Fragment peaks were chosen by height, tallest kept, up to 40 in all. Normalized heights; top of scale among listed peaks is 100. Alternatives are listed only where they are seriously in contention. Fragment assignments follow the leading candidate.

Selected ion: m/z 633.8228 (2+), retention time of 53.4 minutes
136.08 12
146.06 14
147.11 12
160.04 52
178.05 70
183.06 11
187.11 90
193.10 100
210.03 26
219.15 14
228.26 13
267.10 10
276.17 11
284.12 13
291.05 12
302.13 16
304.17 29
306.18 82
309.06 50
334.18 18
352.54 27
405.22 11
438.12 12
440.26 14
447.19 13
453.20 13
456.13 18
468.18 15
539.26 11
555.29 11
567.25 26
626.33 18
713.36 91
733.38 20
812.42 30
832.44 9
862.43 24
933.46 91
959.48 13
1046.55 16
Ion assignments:
136.08  Imm-Y
193.10  a_1+
276.17  y_2+
306.18  a_2+
334.18  b_2+
405.22  b_3+
733.38  y_7+
862.43  b_8+
933.46  y_9+
1046.55  y_10+
Leading candidate: [+57.0215]-YLAEVATGETR - moderate, 80% or other - very low, 20%
Precursor neutral mass: 1265.631 Da

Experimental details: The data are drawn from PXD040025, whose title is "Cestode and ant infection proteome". Organism: Temnothorax nylanderi. Proteolysis was carried out with trypsin. Fragmentation: HCD; instrument: Q Exactive HF.